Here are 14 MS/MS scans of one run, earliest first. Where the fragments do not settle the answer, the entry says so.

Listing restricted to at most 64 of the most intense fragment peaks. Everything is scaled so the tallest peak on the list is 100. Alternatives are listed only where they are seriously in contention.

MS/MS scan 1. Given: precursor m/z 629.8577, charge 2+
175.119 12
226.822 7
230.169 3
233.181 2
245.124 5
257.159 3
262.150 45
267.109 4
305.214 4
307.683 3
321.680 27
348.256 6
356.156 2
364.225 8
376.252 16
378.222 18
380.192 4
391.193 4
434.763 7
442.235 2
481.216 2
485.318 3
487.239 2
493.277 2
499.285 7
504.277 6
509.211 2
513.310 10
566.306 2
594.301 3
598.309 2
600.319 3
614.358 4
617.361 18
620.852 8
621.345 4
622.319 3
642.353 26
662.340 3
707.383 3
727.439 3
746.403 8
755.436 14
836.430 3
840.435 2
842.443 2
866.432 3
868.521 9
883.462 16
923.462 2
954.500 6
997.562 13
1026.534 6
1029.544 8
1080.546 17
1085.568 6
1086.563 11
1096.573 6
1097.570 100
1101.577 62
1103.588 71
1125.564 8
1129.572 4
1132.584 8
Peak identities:
- y1 +R, 175.119
- y2 +S, 262.150
- y3 +E, 391.193
- y4 +L, 504.277
- y5 +I, 617.361
- y6 +E, 746.403
- y7 +H, 883.462
- y7^2, 442.235
- b1 +(+304.21)-A, 376.252
- b2 +H, 513.310
- b3 +E, 642.353
- b4 +I, 755.436
- b4^2, 378.222
- b5 +L, 868.521
- b5^2, 434.763
- b6 +E, 997.562
- b6^2, 499.285
- y2-17, 245.124
- y7-17, 866.432
- a1, 348.256
- a2, 485.318
- a3, 614.358
- a4, 727.439
- prec-18^2, 620.852
- prec-17^2, 621.345
- int HEI, 380.192
- int HEIL, 493.277
- cleaved tag, 305.214
First choice: (+304.21)-AHEILESR [0.99]
Molecular formula: C48[13C]7H92N14[15N]2O17; Share of listed intensity explained: 41%

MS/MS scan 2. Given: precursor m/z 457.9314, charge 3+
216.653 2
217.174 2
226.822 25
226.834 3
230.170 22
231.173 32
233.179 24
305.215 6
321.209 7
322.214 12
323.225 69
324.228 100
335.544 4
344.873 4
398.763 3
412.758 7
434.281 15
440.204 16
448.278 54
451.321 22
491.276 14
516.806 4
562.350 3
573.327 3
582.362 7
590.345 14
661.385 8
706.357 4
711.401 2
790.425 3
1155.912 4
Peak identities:
- y1 +K(+304.21), 451.321
- y2 +M, 582.362
- y3 +E, 711.401
- b2 +(+304.21)-DA, 491.276
- b3 +V, 590.345
- b4 +A, 661.385
- b5 +E, 790.425
- a3, 562.350
- cleaved tag, 305.215
First choice: (+304.21)-DAVAEMK(+304.21) [0.90]
Molecular formula: C47[13C]14H104N10[15N]4O18S; Share of listed intensity explained: 16%

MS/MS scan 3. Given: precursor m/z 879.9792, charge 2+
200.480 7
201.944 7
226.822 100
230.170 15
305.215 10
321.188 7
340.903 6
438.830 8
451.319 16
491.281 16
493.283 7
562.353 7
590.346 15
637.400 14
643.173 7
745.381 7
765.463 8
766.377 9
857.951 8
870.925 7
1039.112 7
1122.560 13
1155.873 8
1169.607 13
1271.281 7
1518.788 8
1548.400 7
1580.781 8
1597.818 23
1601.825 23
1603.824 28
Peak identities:
- y1 +K(+304.21), 451.319
- y2 +W, 637.400
- y3 +Q, 765.463
- y7, 1169.607
- b2 +(+304.21)-GE, 491.281
- b3 +V, 590.346
- b8, 1122.560
- a3, 562.353
- cleaved tag, 305.215
First choice: (+304.21)-GEVSTESQWK(+304.21) [0.99]
Molecular formula: C65[13C]14H125N15[15N]4O25; Share of listed intensity explained: 26%

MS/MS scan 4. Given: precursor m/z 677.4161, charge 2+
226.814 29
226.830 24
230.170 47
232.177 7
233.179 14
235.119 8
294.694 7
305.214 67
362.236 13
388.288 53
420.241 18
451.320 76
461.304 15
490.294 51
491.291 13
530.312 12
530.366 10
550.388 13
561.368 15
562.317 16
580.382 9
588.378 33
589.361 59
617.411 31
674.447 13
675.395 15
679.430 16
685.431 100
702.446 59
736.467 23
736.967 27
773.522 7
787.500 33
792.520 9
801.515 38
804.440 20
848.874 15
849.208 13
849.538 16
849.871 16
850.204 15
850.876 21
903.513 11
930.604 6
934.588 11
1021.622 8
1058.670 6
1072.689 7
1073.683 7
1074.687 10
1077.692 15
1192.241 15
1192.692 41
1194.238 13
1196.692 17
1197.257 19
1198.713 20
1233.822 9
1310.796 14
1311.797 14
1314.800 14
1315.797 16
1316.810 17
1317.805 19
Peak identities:
- y1 +K(+304.21), 451.320
- y2 +V, 550.388
- y3 +E, 679.430
- y4 +I, 792.520
- y6 +AA, 934.588
- b1 +(+304.21)-D, 420.241
- b3 +AA, 562.317
- b4 +I, 675.395
- b5 +E, 804.440
- b6 +V, 903.513
- cleaved tag, 305.214
First choice: (+304.21)-DAAIEVK(+304.21) [0.90]
Molecular formula: C48[13C]14H106N10[15N]4O18; Share of listed intensity explained: 19%

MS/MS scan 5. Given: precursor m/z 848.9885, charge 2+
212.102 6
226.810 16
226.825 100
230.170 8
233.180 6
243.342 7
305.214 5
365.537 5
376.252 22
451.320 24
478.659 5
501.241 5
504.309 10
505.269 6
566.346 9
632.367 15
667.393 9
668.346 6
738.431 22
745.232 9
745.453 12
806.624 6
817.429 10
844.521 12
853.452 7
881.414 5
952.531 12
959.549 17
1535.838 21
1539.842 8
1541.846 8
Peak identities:
- y1 +K(+304.21), 451.320
- y2 +D, 566.346
- y3 +T, 667.393
- y4 +A, 738.431
- y5 +D, 853.452
- y6 +V, 952.531
- b1 +(+304.21)-A, 376.252
- b2 +Q, 504.309
- b3 +Q, 632.367
- b4 +I, 745.453
- b5 +V, 844.521
- b6 +D, 959.549
- cleaved tag, 305.214
First choice: (+304.21)-AQQIVDATDK(+304.21) [0.99]
Molecular formula: C61[13C]14H127N15[15N]4O24; Share of listed intensity explained: 43%

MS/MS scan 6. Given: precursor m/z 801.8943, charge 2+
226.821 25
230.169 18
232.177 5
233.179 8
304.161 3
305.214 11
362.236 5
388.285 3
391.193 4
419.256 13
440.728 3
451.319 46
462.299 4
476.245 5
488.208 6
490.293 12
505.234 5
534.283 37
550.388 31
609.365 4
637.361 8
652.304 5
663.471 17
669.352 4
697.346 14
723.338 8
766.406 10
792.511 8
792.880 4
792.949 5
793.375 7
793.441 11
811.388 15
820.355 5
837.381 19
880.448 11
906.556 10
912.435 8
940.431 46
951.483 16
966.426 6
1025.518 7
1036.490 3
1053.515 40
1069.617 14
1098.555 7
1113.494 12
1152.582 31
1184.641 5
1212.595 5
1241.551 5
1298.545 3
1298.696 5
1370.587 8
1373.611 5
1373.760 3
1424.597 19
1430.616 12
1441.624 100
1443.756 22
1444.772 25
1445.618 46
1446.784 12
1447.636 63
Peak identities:
- y2 +ER, 304.161
- y3 +S, 391.193
- y4 +N, 505.234
- y5 +F, 652.304
- y6 +A, 723.338
- y7 +N, 837.381
- y8 +E, 966.426
- y9 +F, 1113.494
- y10 +Q, 1241.551
- b1 +(+304.21)-G, 362.236
- b2 +Q, 490.293
- b3 +F, 637.361
- b4 +E, 766.406
- b5 +N, 880.448
- b6 +A, 951.483
- b7 +F, 1098.555
- b8 +N, 1212.595
- y4-17, 488.208
- y7-17, 820.355
- a2, 462.299
- a3, 609.365
- prec-17^2, 793.375
- cleaved tag, 305.214
First choice: (+304.21)-GQFENAFNSER [0.99]
Molecular formula: C63[13C]7H104N18[15N]2O23; Share of listed intensity explained: 19%

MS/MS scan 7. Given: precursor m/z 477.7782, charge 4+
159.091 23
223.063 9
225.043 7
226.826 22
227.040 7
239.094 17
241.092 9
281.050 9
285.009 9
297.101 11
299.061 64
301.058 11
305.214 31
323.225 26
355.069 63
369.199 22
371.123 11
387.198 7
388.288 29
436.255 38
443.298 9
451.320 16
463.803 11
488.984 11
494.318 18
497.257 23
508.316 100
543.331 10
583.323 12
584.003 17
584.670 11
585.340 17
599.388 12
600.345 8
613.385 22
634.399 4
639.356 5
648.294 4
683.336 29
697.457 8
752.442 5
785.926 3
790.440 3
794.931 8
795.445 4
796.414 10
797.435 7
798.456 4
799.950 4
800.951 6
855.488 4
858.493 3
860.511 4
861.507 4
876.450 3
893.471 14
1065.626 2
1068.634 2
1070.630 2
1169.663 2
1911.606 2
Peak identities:
- y3 +HGR, 369.199
- y4 +Q, 497.257
- y5 +W, 683.336
- y6 +L, 796.414
- y7 +P, 893.471
- b1 +(+304.21)-M, 436.255
- b2 +F, 583.323
- b3^2 +K(+304.21), 508.316
- b5^2 +PL, 613.385
- y7-17, 876.450
- b9-18^2, 858.493
- immonium W, 159.091
- cleaved tag, 305.214
First choice: (+304.21)-MFK(+304.21)PLWQHGR [0.99]
Molecular formula: C77[13C]14H140N20[15N]4O18S; Share of listed intensity explained: 38%

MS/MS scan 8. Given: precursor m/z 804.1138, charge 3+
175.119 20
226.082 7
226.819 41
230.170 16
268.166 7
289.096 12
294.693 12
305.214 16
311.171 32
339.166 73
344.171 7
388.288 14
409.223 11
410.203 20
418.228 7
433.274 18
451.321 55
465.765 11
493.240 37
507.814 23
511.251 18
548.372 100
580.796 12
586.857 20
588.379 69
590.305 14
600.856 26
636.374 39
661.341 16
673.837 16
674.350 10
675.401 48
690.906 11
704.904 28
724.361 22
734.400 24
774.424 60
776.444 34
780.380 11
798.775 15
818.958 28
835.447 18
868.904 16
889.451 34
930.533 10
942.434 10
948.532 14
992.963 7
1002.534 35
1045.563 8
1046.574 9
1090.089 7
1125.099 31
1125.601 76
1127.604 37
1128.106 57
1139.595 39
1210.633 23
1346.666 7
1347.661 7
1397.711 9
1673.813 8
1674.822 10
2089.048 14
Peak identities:
- y1 +R, 175.119
- y5, 590.305
- y6 +A, 661.341
- y7 +I, 774.424
- y8 +D, 889.451
- y9 +L, 1002.534
- y10 +H, 1139.595
- y11 +A, 1210.633
- y14 +YNW, 1673.813
- b3^2 +(+304.21)-K(+304.21)YN, 507.814
- b4^2 +W, 600.856
- b5^2 +A, 636.374
- b6^2 +H, 704.904
- b8^2 +LD, 818.958
- y2-17, 344.171
- b11-18^2, 930.533
- cleaved tag, 305.214
- y14 M+1, 1674.822
First choice: (+304.21)-K(+304.21)YNWAHLDIAGTAWR [0.99]
Molecular formula: C100[13C]14H170N26[15N]4O27; Share of listed intensity explained: 28%

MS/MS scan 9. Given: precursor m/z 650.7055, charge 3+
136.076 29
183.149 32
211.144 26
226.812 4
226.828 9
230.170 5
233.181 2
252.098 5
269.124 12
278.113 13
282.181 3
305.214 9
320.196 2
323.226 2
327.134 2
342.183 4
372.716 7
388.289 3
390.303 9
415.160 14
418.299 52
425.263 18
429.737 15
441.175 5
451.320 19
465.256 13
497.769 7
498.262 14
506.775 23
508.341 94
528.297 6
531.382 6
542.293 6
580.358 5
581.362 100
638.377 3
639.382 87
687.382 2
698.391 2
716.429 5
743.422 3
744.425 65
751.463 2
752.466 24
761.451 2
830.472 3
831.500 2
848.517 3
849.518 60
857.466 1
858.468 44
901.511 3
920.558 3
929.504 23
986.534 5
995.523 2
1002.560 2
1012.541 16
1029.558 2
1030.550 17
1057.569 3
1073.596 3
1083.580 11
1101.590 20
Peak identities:
- y1 +K(+304.21), 451.320
- y2 +G, 508.341
- y3 +M, 639.382
- y3^2, 320.196
- y4 +L, 752.466
- y5 +P, 849.518
- y5^2, 425.263
- y6 +A, 920.558
- b1 +(+304.21)-I, 418.299
- b2 +Y, 581.362
- b3 +Y, 744.425
- b4 +N, 858.468
- b5 +A, 929.504
- b6 +T, 1030.550
- b7 +A, 1101.590
- b6-18, 1012.541
- b7-18, 1083.580
- a1, 390.303
- a3, 716.429
- a4, 830.472
- a5, 901.511
- a6, 1002.560
- a7, 1073.596
- int PL-28, 183.149
- int PL, 211.144
- int YN, 278.113
- int APL, 282.181
- int YY, 327.134
- int PLM, 342.183
- int YYN, 441.175
- immonium Y, 136.076
- cleaved tag, 305.214
First choice: (+304.21)-IYYNATAPLMGK(+304.21) [0.99]
Molecular formula: C78[13C]14H146N16[15N]4O23S; Share of listed intensity explained: 81%

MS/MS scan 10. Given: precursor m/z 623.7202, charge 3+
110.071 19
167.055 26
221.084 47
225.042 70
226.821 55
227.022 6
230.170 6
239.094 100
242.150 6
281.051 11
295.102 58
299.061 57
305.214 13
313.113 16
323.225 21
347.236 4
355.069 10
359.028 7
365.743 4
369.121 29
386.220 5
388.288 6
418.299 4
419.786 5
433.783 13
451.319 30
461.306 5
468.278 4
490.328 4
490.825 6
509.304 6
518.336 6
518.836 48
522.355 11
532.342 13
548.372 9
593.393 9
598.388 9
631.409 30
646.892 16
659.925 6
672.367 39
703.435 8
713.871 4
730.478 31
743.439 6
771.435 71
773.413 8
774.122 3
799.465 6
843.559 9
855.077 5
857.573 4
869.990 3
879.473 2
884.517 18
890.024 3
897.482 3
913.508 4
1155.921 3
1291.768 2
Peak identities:
- y1 +K(+304.21), 451.319
- y2 +F, 598.388
- y4 +SN, 799.465
- y5 +N, 913.508
- b2 +(+304.21)-GV, 461.306
- b3 +A, 532.342
- b4 +V, 631.409
- b5 +V, 730.478
- b6 +I, 843.559
- cleaved tag, 305.214
First choice: (+304.21)-GVAVVIINSNFK(+304.21) [0.90]
Molecular formula: C74[13C]14H147N17[15N]4O22; Share of listed intensity explained: 14%

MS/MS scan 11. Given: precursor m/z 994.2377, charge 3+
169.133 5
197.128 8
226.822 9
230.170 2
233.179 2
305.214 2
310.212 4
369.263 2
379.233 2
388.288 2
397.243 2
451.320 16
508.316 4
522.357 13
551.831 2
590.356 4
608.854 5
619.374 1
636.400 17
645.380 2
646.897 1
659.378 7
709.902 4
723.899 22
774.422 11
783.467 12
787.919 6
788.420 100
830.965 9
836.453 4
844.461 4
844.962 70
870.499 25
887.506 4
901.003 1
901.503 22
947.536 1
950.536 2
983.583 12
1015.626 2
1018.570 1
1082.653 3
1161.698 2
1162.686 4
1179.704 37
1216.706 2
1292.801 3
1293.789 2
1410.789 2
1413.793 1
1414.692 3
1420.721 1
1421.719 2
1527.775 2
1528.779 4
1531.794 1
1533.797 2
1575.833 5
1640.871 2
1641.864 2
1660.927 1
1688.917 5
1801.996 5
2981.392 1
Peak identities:
- y1 +K(+304.21), 451.320
- y2 +A, 522.357
- y3 +N, 636.400
- y4 +F, 783.467
- y5 +S, 870.499
- y6 +I, 983.583
- y7 +V, 1082.653
- y8 +P, 1179.704
- y8^2, 590.356
- y9^2 +L, 646.897
- b1^2 +(+304.21)-K(+304.21), 369.263
- b3 +MF, 1015.626
- b3^2, 508.316
- b4^2 +S, 551.831
- b5 +N, 1216.706
- b5^2, 608.854
- b6^2 +T, 659.378
- b7^2 +E, 723.899
- b8 +E, 1575.833
- b8^2, 788.420
- b9 +L, 1688.917
- b9^2, 844.962
- b10 +L, 1801.996
- b10^2, 901.503
- y3-17, 619.374
- y8-18, 1161.698
- y8-17, 1162.686
- b9-17^2, 836.453
- a9, 1660.927
- int PV-28, 169.133
- int PV, 197.128
- int LPV, 310.212
- int PVIS, 397.243
- cleaved tag, 305.214
First choice: (+304.21)-K(+304.21)MFSNTEELLPVISFNAK(+304.21) [0.99]
Molecular formula: C118[13C]21H225N25[15N]6O37S; Share of listed intensity explained: 82%

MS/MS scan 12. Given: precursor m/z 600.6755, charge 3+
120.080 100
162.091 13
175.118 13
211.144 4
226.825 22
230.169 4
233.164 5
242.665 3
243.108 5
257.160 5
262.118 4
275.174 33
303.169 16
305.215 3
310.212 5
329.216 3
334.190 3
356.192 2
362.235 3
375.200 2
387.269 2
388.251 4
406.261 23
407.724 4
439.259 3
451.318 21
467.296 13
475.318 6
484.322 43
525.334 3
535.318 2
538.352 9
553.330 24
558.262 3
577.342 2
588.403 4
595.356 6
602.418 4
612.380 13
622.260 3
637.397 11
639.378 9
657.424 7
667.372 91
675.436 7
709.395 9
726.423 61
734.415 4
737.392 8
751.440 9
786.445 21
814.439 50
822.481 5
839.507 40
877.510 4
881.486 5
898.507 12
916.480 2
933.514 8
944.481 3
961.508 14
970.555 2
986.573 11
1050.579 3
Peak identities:
- y1 +R, 175.118
- y3 +LV, 387.269
- y4 +P, 484.322
- y4^2, 242.665
- y5 +Q, 612.380
- y6 +N, 726.423
- y7 +I, 839.507
- y8 +F, 986.573
- b1 +(+304.21)-T, 406.261
- b2 +F, 553.330
- b3 +N, 667.372
- b4 +F, 814.439
- b5 +F, 961.508
- y2-17, 257.160
- y4-17, 467.296
- y5-17, 595.356
- y6-17, 709.395
- y7-17, 822.481
- b2-18, 535.318
- b5-17, 944.481
- a2, 525.334
- a3, 639.378
- a4, 786.445
- a5, 933.514
- int PL, 211.144
- int NQ, 243.108
- int FN, 262.118
- int PLV, 310.212
- int INQ, 356.192
- int FIN, 375.200
- immonium F, 120.080
- cleaved tag, 305.215
First choice: (+304.21)-TFNFFINQPLVR [0.50]; or (+304.21)-TFNFFLNQPLVR [0.50]

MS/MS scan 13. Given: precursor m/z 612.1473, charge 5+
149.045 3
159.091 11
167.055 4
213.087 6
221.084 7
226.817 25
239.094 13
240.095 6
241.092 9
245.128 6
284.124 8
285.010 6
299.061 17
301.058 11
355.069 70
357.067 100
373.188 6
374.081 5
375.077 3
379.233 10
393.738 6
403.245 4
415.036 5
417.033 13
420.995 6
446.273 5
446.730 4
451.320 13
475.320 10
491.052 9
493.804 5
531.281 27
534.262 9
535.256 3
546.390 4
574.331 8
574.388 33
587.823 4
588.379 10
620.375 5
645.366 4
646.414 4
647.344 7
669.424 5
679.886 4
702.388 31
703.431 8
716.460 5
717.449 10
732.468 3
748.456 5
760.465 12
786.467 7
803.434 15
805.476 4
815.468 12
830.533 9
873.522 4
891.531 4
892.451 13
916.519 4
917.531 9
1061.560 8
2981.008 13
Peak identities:
- y1 +K(+304.21), 451.320
- y2 +H, 588.379
- y6, 1061.560
- y6^2, 531.281
- y7^2 +L, 587.823
- y9^2 +AI, 679.886
- b2 +(+304.21)-GI, 475.320
- b3 +V, 574.388
- b4 +W, 760.465
- y3-17, 702.388
- a3, 546.390
- a4, 732.468
- int PDA, 284.124
- int PFQ, 373.188
- immonium W, 159.091
First choice: (+304.21)-GIVWPDAIAPFQVAILPMNMHK(+304.21) [0.90]
Molecular formula: C131[13C]14H228N30[15N]4O33S2; Share of listed intensity explained: 26%
Probable second peptide in the scan: (+304.21)-VGLETLLGVLNASSR (3+), giving y5 534.262, y6 647.344, b4 703.431, y8 803.434, y9 916.519

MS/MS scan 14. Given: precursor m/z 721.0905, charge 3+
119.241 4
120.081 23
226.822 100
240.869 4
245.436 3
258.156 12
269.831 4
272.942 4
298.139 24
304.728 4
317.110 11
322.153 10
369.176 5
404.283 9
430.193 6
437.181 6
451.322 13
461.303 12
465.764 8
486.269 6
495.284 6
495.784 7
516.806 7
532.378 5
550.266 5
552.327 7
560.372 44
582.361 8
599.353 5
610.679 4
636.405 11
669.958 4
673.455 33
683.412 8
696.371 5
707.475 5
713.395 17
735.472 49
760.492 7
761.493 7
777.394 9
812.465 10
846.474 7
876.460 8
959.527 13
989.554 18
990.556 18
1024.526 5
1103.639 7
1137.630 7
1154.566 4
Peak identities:
- y1 +K(+304.21), 451.322
- y2 +M, 582.361
- y3 +T, 683.412
- y4 +Y, 846.474
- b3 +(+304.21)-FLA, 636.405
- b4 +V, 735.472
- b8, 1103.639
- a4, 707.475
- int PAE, 298.139
- int PAEA, 369.176
- immonium F, 120.081
First choice: (+304.21)-FLAVPAEALVYTMK(+304.21) [0.99]
Molecular formula: C90[13C]14H167N17[15N]4O25S; Share of listed intensity explained: 26%
Probable second peptide in the scan: (+304.21)-VGVLSNDFFVNLLDM(+15.99)R (3+), giving y2 322.153, y3 437.181, b2 461.303, y4 550.266, b3 560.372, b4 673.455, b5 760.492, y6 777.394, y7 876.460, b7 989.554

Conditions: Digestion enzyme: trypsin. Acquisition was done on Orbitrap Fusion Lumos.